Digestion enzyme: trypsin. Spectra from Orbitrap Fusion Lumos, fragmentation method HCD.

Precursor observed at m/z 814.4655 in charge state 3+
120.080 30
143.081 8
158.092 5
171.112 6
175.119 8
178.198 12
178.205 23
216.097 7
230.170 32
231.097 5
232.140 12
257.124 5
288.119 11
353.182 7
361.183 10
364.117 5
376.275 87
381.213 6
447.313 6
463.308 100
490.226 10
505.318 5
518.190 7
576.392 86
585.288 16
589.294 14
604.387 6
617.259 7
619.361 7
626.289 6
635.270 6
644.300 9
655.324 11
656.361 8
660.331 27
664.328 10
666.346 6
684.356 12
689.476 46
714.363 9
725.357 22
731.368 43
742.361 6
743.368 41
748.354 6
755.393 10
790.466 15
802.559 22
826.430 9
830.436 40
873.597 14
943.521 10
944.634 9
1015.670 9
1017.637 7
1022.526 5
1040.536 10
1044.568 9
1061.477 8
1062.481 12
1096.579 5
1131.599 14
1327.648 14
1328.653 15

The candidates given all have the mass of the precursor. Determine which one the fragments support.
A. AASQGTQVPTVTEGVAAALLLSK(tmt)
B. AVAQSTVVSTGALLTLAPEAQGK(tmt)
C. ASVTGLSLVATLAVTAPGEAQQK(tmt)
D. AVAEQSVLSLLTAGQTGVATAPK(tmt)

Answer: A (AASQGTQVPTVTEGVAAALLLSK(tmt)).

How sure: confident, 99%
Explained peaks:
  376.275 y1
  463.308 y2
  576.392 y3
  689.476 y4
  802.559 y5
  873.597 y6
  944.634 y7
  1015.670 y8
  143.081 b2
  644.300 b7
  743.368 b8
  1040.536 b11
  1327.648 b14
  626.289 b7-H2O
  725.357 b8-H2O
  1022.526 b11-H2O
  171.112 internal VA
  216.097 internal SQ
  231.097 internal TE
  288.119 internal TEG
  585.288 internal PTVTEG
  230.170 cleaved tag
  1328.653 b14 isotope